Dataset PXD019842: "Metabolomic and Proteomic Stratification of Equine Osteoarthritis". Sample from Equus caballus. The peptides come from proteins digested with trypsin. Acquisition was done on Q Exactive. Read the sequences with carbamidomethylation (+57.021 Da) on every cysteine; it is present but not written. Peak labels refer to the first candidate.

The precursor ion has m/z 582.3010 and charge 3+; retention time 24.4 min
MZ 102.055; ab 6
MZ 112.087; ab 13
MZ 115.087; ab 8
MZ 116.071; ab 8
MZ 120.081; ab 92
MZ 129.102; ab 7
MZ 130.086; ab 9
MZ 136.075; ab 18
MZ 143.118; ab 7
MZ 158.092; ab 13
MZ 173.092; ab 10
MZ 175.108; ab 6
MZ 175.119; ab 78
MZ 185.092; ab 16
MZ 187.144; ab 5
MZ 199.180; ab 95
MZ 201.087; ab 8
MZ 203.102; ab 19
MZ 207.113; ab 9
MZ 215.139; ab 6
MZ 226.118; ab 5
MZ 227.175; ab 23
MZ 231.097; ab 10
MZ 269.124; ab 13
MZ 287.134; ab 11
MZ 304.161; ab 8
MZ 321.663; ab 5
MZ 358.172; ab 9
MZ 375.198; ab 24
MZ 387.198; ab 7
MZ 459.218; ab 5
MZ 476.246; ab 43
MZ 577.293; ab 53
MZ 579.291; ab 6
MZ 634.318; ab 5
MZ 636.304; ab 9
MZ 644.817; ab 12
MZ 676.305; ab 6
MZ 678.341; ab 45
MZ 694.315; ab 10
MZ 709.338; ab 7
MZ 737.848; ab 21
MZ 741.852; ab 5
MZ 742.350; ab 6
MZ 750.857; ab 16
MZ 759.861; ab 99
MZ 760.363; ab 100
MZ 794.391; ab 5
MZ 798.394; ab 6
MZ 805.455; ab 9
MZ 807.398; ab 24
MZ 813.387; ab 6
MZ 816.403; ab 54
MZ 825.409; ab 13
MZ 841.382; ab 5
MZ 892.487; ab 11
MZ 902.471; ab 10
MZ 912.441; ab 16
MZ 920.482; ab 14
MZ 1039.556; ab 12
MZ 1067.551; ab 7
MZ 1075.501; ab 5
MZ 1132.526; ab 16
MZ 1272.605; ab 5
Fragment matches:
175.12  y1
304.16  y2
375.20  y3
476.25  y4
577.29  y5
678.34  y6
825.41  y7
912.44  y8
1075.50  y9
1132.53  y10
644.82  y11^2
709.34  y12^2
759.86  y13^2
816.40  y14^2
227.18  b2
920.48  b8
1067.55  b9
158.09  y1-NH3
287.13  y2-NH3
358.17  y3-NH3
459.22  y4-NH3
807.40  y7-H2O
636.30  y11-NH3^2
750.86  y13-H2O^2
902.47  b8-H2O
199.18  a2
892.49  a8
1039.56  a9
173.09  TA internal
175.11  TT-CO internal
185.09  TT-H2O internal
187.14  LT-CO internal
201.09  AE internal
203.10  TT internal
215.14  LT internal
231.10  TE internal
387.20  TER internal
102.06  imm. E
112.09  imm. R-NH3
120.08  imm. F
136.08  imm. Y
760.36  y13^2 M+1
Proposed sequence: ILTERGYSFTTTAER (99%)
Chemical formula: C76H121N21O26 | Theoretical neutral mass: 1743.8792 Da | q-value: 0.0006 | Observed mass: 1743.881 Da | Order not shown by the fragments: none